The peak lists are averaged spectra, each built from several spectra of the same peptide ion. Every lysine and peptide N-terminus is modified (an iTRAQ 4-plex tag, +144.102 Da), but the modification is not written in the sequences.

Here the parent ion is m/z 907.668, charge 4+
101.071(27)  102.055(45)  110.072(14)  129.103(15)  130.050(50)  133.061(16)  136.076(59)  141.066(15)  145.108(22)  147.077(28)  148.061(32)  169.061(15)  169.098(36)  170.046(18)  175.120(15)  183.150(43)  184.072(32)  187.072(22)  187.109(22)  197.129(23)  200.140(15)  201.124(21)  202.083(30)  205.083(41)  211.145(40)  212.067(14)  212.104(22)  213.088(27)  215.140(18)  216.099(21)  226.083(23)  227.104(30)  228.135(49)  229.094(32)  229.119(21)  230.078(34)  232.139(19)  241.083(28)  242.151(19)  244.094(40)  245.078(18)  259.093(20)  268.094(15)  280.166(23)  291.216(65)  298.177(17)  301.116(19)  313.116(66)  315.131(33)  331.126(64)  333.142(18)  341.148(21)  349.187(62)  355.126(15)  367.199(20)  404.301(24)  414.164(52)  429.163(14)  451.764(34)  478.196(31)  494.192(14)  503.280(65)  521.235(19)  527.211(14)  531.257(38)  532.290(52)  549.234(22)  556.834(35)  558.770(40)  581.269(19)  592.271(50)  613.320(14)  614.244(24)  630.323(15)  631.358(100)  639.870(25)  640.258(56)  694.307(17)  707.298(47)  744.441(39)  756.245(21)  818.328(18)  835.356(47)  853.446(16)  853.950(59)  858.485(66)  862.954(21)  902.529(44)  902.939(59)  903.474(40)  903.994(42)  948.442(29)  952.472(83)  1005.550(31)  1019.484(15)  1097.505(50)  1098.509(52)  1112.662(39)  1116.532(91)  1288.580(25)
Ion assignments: immonium Q at 101.071 | immonium E at 102.055 | y1-NH3 at 130.050 | whole tag at 145.108 | y1 at 147.077 | b1 at 232.139 | y2-H2O at 244.094 | y2-NH3 at 245.078 | internal PLS-H2O at 280.166 | internal PLS at 298.177 | y3-H3PO4 at 331.126 | internal ENP at 341.148 | internal PDTD at 429.163 | b6^2 at 451.764 | b4 at 531.257 | b8^2 at 556.834 | internal PLSSVE at 613.320 | b5 at 630.323 | b10-H3PO4^2 at 639.870 | y6 at 756.245 | b14-H3PO4^2 at 853.950 | b6 at 902.529 | b14^2 at 902.939 | b15-H3PO4^2 at 903.474 | b15^2 at 952.472 | b8 at 1112.662
Matches:
1. SPSDVKPLPS[+79.9663]PDTDVPLSSVEIENPETS[+79.9663]DQ	0.65
2. SPSDVKPLPS[+79.9663]PDTDVPLSSVEIENPET[+79.9663]SDQ	0.10
3. SPSDVKPLPS[+79.9663]PDTDVPLS[+79.9663]SVEIENPETSDQ	0.05
4. SPSDVKPLPS[+79.9663]PDTDVPLSS[+79.9663]VEIENPETSDQ	0.05

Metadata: The sample derives from Plasmodium falciparum. Fragment ions were generated by HCD.